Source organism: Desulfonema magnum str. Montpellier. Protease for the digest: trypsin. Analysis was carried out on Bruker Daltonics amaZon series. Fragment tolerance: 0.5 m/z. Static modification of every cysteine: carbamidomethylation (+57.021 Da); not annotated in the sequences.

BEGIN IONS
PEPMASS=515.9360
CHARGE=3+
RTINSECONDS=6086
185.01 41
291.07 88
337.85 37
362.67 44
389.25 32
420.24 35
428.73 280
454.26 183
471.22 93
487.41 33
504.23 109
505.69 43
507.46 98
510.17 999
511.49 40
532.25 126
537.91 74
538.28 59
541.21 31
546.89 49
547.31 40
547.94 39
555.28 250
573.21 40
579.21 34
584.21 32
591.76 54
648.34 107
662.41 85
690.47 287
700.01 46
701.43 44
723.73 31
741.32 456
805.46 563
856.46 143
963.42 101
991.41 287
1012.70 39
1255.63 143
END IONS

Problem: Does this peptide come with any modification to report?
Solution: None.

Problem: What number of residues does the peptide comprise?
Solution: 14 residues long.

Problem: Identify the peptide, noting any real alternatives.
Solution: VLHLAGVDWTYGSK
Certainty: 99%

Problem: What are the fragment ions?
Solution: 291.07 = y3, 428.73 = y7(2+), 454.26 = y4, 487.41 = b9-H2O(2+), 510.17 = precursor-H2O(3+), 537.91 = b10-H2O(2+), 546.89 = b10(2+), 555.28 = y5, 662.41 = a7, 690.47 = b7, 723.73 = y13(2+), 741.32 = y6, 805.46 = b8, 856.46 = y7, 991.41 = b9, 1255.63 = b11